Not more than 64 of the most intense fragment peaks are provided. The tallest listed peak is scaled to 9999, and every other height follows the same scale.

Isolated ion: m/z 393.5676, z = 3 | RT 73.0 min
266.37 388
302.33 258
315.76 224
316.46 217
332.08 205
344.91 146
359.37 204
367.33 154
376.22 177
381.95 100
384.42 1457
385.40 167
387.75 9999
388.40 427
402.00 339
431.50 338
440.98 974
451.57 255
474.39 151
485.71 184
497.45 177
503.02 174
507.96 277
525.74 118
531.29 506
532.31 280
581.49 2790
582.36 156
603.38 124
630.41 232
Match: QGLLHVGDVIK
Estimated confidence: 99%
Modifications: none
Formula: C53H91N15O15
Calculated monoisotopic mass: 1177.6819 Da
Mass error: -0.8 ppm
Bonds covered: 3 of 10
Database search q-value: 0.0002
Order not fixed by the main ion series: Q1-L3, H5-D8, V9-K11
Peak assignments: 359.37: y3, 384.42: y7(2+), 387.75: prec-H2O(3+), 440.98: y8(2+)

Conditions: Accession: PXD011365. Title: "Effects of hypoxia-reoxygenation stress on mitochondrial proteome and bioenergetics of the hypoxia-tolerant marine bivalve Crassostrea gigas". Taxon: Magallana gigas. Proteolysis was carried out with trypsin. Ions fragmented via CID. Low-resolution MS/MS; allow 0.5 m/z on fragment masses.